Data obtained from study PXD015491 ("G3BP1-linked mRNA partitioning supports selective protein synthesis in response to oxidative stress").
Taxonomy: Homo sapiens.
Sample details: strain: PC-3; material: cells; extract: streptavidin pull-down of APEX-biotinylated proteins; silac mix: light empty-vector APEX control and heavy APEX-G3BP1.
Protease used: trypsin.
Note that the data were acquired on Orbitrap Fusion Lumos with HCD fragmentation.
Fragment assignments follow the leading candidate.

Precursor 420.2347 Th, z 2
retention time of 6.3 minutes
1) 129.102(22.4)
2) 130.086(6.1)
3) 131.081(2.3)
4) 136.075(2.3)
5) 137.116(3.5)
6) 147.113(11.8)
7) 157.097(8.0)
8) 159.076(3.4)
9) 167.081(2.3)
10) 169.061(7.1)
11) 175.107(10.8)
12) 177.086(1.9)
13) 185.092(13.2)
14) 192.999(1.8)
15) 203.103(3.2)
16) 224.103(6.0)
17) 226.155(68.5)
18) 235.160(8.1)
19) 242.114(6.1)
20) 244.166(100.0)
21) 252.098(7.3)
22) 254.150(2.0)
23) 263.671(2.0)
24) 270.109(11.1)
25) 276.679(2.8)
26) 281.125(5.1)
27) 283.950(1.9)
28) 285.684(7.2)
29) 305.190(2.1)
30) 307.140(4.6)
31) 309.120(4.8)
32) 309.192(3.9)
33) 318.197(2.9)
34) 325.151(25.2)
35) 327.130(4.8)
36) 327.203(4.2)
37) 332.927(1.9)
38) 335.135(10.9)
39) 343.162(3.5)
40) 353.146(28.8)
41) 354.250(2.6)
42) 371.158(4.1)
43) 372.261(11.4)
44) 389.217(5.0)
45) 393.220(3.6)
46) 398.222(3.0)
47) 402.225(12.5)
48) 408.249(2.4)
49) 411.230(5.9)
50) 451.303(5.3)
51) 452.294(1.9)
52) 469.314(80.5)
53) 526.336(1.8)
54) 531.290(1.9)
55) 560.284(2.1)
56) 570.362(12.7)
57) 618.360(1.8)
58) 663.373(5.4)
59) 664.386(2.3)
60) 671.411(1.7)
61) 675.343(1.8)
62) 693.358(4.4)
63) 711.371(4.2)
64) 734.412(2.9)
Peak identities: [(147.113, "y1 +K"), (244.166, "y2 +P"), (711.371, "y7"), (226.155, "b2 +KP"), (693.358, "b7"), (129.102, "y1-H2O"), (130.086, "y1-NH3"), (675.343, "b7-H2O"), (411.230, "prec-H2O²⁺"), (371.158, "int SDPA")]
Top candidate: KPSDPAPK
Chance of being right: 50%